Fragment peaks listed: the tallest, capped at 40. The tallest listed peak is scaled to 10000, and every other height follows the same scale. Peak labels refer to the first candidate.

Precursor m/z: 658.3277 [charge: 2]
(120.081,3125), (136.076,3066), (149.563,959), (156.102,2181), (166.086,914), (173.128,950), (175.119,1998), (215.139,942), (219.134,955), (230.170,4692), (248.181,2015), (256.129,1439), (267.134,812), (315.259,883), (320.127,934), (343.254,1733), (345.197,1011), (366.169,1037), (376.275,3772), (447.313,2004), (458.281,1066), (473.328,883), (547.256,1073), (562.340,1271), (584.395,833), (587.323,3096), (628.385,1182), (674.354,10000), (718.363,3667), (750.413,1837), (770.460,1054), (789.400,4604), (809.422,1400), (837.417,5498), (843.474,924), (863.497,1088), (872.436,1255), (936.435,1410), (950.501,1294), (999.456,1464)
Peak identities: y1 at 166.086, y2 at 267.134, b1 at 343.254, b3 at 587.323, b4 at 718.363, b5 at 789.400, b6 at 936.435, b6-CH4SO at 872.436, a1 at 315.259, imm. F at 120.081, whole tag at 230.170
ID: [+229.1629]-IEDMAM[+15.9949]LTF
Confidence: firm, 98%
Next best: none
Precursor error: +0.5 ppm
Explained intensity: 33%
Bonds covered: 7 of 8
Neutral mass: 1314.641 Da

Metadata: The sample was prepared from Sus scrofa domesticus. Experimental condition: strain: Large White; material: myocardial tissue. Proteins were digested with trypsin. Tandem mass spectra were obtained on Orbitrap Fusion by means of HCD fragmentation.